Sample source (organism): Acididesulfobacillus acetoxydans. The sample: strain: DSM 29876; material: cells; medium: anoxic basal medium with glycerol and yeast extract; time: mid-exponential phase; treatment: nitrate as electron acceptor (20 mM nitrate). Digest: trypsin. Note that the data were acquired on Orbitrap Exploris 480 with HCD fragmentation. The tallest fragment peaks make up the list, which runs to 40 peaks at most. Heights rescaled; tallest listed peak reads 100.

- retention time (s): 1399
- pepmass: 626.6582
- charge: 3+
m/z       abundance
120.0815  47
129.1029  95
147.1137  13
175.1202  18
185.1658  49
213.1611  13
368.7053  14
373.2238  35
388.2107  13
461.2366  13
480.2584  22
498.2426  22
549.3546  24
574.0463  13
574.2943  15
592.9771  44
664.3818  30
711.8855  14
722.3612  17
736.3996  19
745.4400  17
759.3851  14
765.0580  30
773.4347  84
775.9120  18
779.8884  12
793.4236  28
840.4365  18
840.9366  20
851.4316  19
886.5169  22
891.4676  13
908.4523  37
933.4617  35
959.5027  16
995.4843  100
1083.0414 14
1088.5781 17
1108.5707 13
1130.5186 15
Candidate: TPEQMKEFLSRDQLR
Est. probability: 90%
Modifications: none | Theoretical neutral mass: 1876.9465 Da | Explained intensity: 17% | Cleavages seen: 5 of 14 | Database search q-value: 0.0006 | From protein: DNA topoisomerase 1 (topA, A0A8S0X0G0) | Species: Acididesulfobacillus acetoxydans | Measured neutral mass: 1876.953 Da
Peak identities: 120.0815: immonium F | 175.1202: y(1) | 592.9771: y(14)+++ | 711.8855: y(11)++ | 775.9120: y(12)++ | 840.4365: y(13)++ | 840.9366: y(13)++ iso1